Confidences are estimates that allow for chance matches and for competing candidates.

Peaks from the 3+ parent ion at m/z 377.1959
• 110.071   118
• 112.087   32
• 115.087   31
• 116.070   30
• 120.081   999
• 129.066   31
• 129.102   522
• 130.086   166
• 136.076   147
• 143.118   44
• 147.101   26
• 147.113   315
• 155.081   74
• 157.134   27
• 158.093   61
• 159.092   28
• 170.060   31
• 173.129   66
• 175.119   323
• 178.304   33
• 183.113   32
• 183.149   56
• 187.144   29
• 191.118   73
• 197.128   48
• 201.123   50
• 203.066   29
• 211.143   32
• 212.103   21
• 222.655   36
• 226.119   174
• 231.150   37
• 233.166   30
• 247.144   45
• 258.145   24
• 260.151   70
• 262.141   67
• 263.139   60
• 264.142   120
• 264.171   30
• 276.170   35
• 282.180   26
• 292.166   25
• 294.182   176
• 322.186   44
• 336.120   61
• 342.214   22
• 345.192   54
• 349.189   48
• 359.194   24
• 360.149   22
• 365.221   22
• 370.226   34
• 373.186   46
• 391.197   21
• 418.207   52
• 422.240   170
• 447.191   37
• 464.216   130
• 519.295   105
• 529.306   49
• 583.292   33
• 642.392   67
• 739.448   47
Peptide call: KYGDFPGAFK
Probability correct: 0.99
PTMs: none; Chemical formula: C55H76N12O14; Calculated mass: 1128.5604 Da; Mass error: +4.8 ppm; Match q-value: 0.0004; Measured neutral mass: 1128.566 Da; Residues whose order the peaks leave open: K1-Y2
Ions assigned:
mz,ion
147.113,y1
294.182,y2
365.221,y3
183.113,y3++
422.240,y4
519.295,y5
260.151,y5++
391.197,y7++
292.166,b2
349.189,b3
464.216,b4
129.102,y1-H2O
130.086,y1-NH3
276.170,y2-H2O
447.191,b4-NH3
264.171,a2
129.066,internal GA
155.081,internal PG
226.119,internal PGA
336.120,internal YGD
373.186,internal FPGA
120.081,immonium F
136.076,immonium Y

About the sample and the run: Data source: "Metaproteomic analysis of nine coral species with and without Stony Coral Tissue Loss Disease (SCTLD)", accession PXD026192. The sample: organism: Pseudodiploria strigosa; material: coral nubbin (tissue with skeleton). Cleavage enzyme: trypsin. The mass spectrometer was Orbitrap Fusion Lumos.